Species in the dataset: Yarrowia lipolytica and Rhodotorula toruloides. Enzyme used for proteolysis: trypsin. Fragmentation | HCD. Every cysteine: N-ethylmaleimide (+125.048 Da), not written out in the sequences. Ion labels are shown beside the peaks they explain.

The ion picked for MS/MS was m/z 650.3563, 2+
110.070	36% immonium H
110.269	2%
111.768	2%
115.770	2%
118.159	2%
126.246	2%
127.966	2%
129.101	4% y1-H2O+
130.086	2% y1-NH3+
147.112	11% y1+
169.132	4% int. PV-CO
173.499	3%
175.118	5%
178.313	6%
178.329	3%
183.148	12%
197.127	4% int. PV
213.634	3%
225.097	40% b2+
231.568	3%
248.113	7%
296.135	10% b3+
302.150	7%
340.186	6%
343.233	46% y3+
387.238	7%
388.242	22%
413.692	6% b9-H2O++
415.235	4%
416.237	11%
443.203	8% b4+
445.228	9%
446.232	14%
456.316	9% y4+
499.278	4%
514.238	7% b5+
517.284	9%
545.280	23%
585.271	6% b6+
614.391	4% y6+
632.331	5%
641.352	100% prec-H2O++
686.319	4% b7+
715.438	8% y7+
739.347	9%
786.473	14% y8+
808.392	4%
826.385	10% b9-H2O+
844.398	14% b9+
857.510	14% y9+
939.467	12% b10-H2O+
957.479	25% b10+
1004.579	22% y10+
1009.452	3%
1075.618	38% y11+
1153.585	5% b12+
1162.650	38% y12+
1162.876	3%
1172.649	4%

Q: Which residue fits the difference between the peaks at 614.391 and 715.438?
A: The spacing of 101.047 matches threonine (T), whose residue mass is 101.048.

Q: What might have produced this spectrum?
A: HSAFAATSALPVK [99%]